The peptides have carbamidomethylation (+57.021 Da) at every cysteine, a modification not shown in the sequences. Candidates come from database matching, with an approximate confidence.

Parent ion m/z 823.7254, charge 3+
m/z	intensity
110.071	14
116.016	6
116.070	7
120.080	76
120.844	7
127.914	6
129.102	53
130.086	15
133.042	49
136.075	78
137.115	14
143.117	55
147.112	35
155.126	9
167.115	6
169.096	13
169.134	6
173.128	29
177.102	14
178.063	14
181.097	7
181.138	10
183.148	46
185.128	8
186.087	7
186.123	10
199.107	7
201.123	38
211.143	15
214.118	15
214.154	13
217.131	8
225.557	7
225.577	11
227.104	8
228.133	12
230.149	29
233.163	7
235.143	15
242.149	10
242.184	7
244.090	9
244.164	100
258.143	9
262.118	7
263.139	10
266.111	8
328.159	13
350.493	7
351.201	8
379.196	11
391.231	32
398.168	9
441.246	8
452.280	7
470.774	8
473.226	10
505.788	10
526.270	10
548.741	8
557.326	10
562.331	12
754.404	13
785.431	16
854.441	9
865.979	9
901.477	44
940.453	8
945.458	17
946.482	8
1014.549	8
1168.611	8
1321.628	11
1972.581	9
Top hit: EGPLVHVACCCGNIFSYLFPK with an M+1 precursor [0.90]
Modifications: only the fixed ones; Calculated mass: 2467.1487 Da; Explained intensity: 47%; Backbone bonds with an ion: 6 of 20; Protein: H(+)/Cl(-) exchange transporter 3 (CLCN3, P51790); Residues: 282-302; Observed mass: 2468.154 Da (M+1 peak); Residues the ladder does not order: E1-N13, S16-L18
Marked peaks: {"y1 +K": 147.112, "y2 +P": 244.164, "y3 +F": 391.231, "y6 +SYL": 754.404, "y7 +F": 901.477, "y8 +I": 1014.549, "y1-18": 129.102, "y1-17": 130.086, "b3-18": 266.111, "b4-18": 379.196, "b8-18": 785.431, "b9-18": 945.458, "b9-18^2": 473.226, "FSY internal": 398.168, "imm(H)": 110.071, "imm(F)": 120.080, "imm(C(cam))": 133.042, "imm(Y)": 136.075}

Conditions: The sample was taken from Homo sapiens. Recorded for this sample: material: primary proximal tubular epithelial cells; method: SILAC spike-in (heavy reference), Q Exactive. Tandem mass spectra were obtained by HCD.